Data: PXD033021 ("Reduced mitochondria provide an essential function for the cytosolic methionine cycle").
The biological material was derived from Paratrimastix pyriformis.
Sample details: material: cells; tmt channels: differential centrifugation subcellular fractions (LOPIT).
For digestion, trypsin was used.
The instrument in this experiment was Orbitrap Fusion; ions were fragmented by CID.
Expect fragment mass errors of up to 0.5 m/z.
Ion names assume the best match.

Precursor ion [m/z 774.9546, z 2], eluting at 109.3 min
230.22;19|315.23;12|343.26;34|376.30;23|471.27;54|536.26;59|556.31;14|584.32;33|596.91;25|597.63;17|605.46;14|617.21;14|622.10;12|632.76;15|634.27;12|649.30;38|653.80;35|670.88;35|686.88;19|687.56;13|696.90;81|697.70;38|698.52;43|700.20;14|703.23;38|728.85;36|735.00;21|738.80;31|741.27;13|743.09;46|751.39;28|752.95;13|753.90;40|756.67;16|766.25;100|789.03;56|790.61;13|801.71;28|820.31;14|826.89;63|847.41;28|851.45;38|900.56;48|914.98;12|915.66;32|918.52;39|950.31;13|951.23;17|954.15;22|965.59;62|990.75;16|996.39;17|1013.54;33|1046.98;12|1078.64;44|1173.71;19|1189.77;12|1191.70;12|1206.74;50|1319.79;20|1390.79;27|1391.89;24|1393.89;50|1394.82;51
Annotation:
m/z 315.23: a_1
m/z 343.26: b_1
m/z 376.30: y_1
m/z 471.27: b_2
m/z 536.26: y_2
m/z 556.31: a_3
m/z 584.32: b_3
m/z 649.30: y_3
m/z 698.52: b_4
m/z 751.39: b_5-H2O
m/z 766.25: precursor-H2O++
m/z 851.45: y_5
m/z 900.56: b_6
m/z 965.59: y_6
m/z 1013.54: b_7
m/z 1078.64: y_7
m/z 1173.71: b_8
m/z 1206.74: y_8
Putative IDs: {"(+229.16)-LQLNAMIC(+57.02)K(+229.16)": "99%"}
Elemental formula: C62[13C]8H123N15[15N]2O17S2
Precursor mass error: +0.8 ppm
Explained intensity: 38%
Backbone bonds with an ion: 7 of 8
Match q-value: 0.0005
Protein match: Protein ZIP4 homolog (PAPYR_5600, A0ABQ8ULQ6)
Position in protein: 1772-1780
Protein's organism: Paratrimastix pyriformis
Observed mass: 1547.895 Da